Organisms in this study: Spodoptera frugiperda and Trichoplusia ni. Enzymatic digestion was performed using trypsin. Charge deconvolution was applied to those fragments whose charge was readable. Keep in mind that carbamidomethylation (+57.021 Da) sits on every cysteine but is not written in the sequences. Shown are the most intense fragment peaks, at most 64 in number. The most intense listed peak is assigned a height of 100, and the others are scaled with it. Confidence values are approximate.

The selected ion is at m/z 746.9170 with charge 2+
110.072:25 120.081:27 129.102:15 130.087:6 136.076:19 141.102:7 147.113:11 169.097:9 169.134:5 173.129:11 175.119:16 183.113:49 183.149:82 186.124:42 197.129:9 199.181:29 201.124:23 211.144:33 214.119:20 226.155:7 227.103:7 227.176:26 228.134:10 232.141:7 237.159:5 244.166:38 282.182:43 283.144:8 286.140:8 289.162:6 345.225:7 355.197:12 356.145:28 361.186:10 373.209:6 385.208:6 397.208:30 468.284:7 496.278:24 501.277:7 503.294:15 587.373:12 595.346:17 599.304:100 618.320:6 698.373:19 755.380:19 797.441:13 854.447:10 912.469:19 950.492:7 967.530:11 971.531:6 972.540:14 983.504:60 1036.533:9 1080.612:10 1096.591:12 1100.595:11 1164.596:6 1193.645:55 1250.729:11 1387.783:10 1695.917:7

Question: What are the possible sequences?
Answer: VTVPIADVVPEEPK
Conf.: confident
Other candidates: -

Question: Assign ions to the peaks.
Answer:
129.102 y1-H2O
130.087 y1-NH3
147.113 y1
173.129 a2
183.113 b2-H2O
201.124 b2
226.155 y2-H2O
244.166 y2
282.182 b3-H2O
286.140 int(ADV)
355.197 y3-H2O
356.145 int(PEE)
373.209 y3
385.208 int(ADVV)
397.208 int(PIAD)
496.278 int(PIADV)
595.346 int(PIADVV)
599.304 y5
698.373 y6
797.441 y7
912.469 y8
983.504 y9
1096.591 y10
1193.645 y11

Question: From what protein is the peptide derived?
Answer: Muscle-specific protein 300 kDa isoform X1 (LOC118265080, A0A9R0F4L3, Spodoptera frugiperda), residues 13879 to 13892; number of other genes with the same peptide: 1.